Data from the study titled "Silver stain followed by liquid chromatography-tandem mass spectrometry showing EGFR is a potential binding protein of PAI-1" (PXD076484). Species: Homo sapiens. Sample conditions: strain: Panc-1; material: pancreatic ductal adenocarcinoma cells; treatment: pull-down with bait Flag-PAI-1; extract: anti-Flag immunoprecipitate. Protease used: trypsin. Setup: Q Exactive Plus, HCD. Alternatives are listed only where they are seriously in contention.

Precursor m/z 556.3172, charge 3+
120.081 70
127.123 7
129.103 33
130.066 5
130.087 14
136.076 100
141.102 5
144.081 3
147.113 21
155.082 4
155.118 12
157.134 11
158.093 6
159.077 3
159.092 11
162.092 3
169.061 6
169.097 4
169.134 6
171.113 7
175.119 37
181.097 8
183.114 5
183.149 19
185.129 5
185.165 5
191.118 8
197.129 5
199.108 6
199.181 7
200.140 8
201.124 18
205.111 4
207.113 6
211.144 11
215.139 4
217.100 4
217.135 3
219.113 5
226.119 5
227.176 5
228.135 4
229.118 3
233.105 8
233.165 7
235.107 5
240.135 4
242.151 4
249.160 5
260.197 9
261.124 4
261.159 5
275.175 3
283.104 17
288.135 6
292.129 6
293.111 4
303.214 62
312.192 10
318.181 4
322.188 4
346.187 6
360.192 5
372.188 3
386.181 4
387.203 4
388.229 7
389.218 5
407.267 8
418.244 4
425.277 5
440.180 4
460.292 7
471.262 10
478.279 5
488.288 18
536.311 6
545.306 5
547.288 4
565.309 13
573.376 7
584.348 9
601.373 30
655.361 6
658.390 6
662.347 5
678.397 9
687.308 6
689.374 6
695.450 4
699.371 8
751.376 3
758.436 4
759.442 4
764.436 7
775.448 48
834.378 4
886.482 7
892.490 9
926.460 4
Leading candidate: (+26.02)-KYAVLYQPLFDKR
Match probability: 0.80
Could also be: something else 0.20
Observed mass: 1665.930 Da
Explained peaks: immonium F (120.081), a1 (127.123), immonium Y (136.076), b1 (155.118), y1-NH3 (158.093), AV internal (171.113), y1 (175.119), PL-CO internal (183.149), YA-CO internal (207.113), PL internal (211.144), QP internal (226.119), LF-CO internal (233.165), YA internal (235.107), LF internal (261.159), YQ internal (292.129), y2 (303.214), b2 (318.181), b3-NH3 (372.188), y6++ (388.229), b3 (389.218), y3 (418.244), a4 (460.292), b4-NH3 (471.262), b4 (488.288), y4 (565.309), a5 (573.376), b5-NH3 (584.348), b5 (601.373), y5 (678.397), b6 (764.436), y6 (775.448), y7-NH3 (886.482), b7 (892.490)